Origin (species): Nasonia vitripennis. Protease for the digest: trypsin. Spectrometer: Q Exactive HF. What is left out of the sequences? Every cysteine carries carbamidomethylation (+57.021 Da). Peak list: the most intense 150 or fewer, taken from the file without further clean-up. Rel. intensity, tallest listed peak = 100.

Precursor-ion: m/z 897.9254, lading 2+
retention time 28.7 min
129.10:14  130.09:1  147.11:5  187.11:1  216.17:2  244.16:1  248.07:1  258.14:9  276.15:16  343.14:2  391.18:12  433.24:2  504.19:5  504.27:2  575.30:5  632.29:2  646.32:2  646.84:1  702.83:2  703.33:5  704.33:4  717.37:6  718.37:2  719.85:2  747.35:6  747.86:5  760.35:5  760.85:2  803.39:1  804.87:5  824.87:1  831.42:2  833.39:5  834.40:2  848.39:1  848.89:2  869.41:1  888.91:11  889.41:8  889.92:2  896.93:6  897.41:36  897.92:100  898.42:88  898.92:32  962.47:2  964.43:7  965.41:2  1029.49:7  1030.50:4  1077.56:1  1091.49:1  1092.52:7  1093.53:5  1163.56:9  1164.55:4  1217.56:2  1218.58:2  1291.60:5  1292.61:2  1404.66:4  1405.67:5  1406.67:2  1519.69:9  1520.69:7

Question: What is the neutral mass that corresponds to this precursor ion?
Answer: 1793.836 Da, found by subtracting 1.00728 from the m/z and multiplying the difference by 2.

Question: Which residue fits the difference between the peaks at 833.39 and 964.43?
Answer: The interval measures 131.04 and matches methionine (M), residue mass 131.04.

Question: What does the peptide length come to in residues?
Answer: Residue count: 16.

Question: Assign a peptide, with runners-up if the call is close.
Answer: VSDSDKAKMEEAIDEK [99%]

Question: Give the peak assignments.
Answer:
precursor²⁺ 897.92
precursor²⁺+i 898.42
precursor²⁺+2i 898.92
y2 276.15
y1-H2O 129.10
y3 391.18
precursor-H2O²⁺ 888.91
b14 1519.69
y2-H2O 258.14
y10 1163.56
precursor-H2O²⁺+i 889.41
y9 1092.52
y8 964.43
b14+i 1520.69
y13²⁺ 747.35
y7 833.39
y14²⁺ 804.87
y1 147.11
b7 703.33
y9+i 1093.53
b5 504.19
b14²⁺ 760.35
b12 1291.60
b13+i 1405.67
y5 575.30
b7+i 704.33
b13 1404.66
b9 962.47
y15²⁺+i 848.89
b6 632.29
y4 504.27
y11²⁺ 646.32
y7+i 834.40
b14²⁺+i 760.85
b8 831.42
precursor-H2O²⁺+2i 889.92
b13²⁺ 702.83
b13+2i 1406.67
b12+i 1292.61
y15²⁺ 848.39
b15²⁺ 824.87
b10 1091.49
y1-NH3 130.09
b2 187.11

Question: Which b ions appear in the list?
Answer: b2, b5, b6, b7, b8, b9, b10, b12, b13, b14 and b15.